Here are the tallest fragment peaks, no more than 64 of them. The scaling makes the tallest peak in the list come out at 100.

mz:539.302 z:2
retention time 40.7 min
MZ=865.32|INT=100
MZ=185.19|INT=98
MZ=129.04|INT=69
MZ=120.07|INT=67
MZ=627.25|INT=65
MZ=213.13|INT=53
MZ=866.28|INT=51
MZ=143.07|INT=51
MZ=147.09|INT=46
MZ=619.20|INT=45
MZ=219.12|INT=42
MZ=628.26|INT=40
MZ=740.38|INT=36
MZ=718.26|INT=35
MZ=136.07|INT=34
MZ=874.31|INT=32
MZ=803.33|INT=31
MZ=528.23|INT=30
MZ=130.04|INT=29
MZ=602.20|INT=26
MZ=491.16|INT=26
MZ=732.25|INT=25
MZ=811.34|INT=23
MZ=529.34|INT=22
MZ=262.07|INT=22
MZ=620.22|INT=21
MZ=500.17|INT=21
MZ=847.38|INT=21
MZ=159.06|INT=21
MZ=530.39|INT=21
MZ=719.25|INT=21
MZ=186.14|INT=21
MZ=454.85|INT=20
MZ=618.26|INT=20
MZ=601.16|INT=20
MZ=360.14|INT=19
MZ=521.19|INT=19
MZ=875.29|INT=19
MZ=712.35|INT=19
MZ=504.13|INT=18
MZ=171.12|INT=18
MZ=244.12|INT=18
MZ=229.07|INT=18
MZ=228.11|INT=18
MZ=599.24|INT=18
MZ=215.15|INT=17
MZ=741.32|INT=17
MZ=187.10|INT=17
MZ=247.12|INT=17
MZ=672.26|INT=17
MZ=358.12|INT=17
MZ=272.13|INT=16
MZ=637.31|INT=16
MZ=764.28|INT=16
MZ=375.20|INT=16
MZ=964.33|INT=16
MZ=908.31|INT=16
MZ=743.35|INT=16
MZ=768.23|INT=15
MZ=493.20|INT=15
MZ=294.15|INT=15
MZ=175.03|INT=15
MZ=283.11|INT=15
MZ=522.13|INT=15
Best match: LVFVQSAE(cam)K
P(correct): 70%
Neutral mass: 1076.589 Da
Ions assigned: 120.07 imm. F; 129.04 y1-H2O; 147.09 y1; 185.19 a2; 213.13 b2; 360.14 b3; 491.16 y4; 601.16 y5-H2O; 602.20 y5-NH3; 619.20 y5; 620.22 y5 iso1; 718.26 y6; 719.25 y6 iso1; 847.38 y7-H2O; 865.32 y7; 866.28 y7 iso1; 964.33 y8

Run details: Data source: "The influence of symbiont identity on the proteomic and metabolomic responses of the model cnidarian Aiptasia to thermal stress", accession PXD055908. Source organism: Exaiptasia diaphana. Experimental condition: material: host tissue fraction (symbionts removed). Proteins were proteolysed with trypsin. The mass spectrometer used was Orbitrap Fusion Lumos, with HCD as the fragmentation method. Fragments were measured at unit resolution, so match them within 0.5 m/z.